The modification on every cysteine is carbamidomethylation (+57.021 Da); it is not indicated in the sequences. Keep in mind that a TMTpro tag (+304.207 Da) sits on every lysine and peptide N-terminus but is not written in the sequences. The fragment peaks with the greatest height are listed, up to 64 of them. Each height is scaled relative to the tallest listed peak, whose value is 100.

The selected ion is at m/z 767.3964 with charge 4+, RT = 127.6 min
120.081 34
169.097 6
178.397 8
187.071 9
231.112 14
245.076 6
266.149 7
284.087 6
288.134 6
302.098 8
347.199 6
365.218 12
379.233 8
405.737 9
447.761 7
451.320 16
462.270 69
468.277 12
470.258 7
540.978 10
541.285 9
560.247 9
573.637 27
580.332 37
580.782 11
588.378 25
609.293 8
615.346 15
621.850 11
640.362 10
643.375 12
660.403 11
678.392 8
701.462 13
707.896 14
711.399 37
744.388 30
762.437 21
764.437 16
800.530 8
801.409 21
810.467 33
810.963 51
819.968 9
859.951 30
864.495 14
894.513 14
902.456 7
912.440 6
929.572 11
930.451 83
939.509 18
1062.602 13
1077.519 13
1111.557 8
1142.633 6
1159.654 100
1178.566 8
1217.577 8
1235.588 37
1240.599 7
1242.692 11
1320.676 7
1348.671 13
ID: YFEGEFTGLPPALT(+79.97)PPAPHSLLTAR
Probability: 0.99
Modifications: phosphorylation on T14
Calculated monoisotopic mass: 3065.5588 Da
Share of listed intensity explained: 64%
Bond coverage: 15 of 24
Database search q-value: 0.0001
Source protein: Serine/threonine-protein kinase N3 (PKN3, Q6P5Z2)
Neutral mass: 3065.556 Da
Residues the ladder does not order: P11-T14, P16-A17, P18-H19, S20-L22, T23-R25
Peak labels:
120.081 34 F immonium
169.097 6 int. PA
178.397 8 none
187.071 9 int. EG
231.112 14 none
245.076 6 none
266.149 7 int. PPA
284.087 6 none
288.134 6 none
302.098 8 none
347.199 6 y3
365.218 12 int. GLPP
379.233 8 int. LPPA
405.737 9 none
447.761 7 y8(2+)
451.320 16 none
462.270 69 none
468.277 12 b1
470.258 7 none
540.978 10 none
541.285 9 y15(3+)
560.247 9 int. PPALT(+79.97)
573.637 27 y16(3+)
580.332 37 y11(2+)
580.782 11 none
588.378 25 none
609.293 8 none
615.346 15 b2
621.850 11 y12-H3PO4(2+)
640.362 10 none
643.375 12 y6-NH3
660.403 11 y6
678.392 8 y13-H3PO4(2+)
701.462 13 none
707.896 14 none
711.399 37 none
744.388 30 b3
762.437 21 y15-H3PO4(2+)
764.437 16 none
800.530 8 none
801.409 21 b4
810.467 33 none
810.963 51 y16-H3PO4(2+)
819.968 9 none
859.951 30 y16(2+)
864.495 14 none
894.513 14 y8
902.456 7 a5
912.440 6 b5-H2O
929.572 11 none
930.451 83 b5
939.509 18 none
1062.602 13 y10
1077.519 13 b6
1111.557 8 none
1142.633 6 y11-NH3
1159.654 100 y11
1178.566 8 b7
1217.577 8 b8-H2O
1235.588 37 b8
1240.599 7 none
1242.692 11 y12-H3PO4
1320.676 7 a9
1348.671 13 b9
Likely co-fragmented peptide: AYTAVEGDEVSLLEGEAVEVIHK, charge 4, m/z 767.42; its peaks: y1 451.320, y2 588.378, b3 640.362, y3 701.462, b4 711.399, y4 800.530, b5 810.467, y5 929.572, b6 939.509, b8 1111.557, b9 1240.599

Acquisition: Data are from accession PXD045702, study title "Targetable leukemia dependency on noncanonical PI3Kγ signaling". The biological source of the sample is Homo sapiens. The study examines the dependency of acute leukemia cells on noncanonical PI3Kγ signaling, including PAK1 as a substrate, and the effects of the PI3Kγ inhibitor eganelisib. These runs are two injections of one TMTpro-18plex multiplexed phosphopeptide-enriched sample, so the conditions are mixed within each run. Conditions of this sample: extract: phosphopeptide enrichment (Fe-NTA). For digestion, trypsin was used. Note that the data were acquired on Orbitrap Fusion Lumos with HCD fragmentation.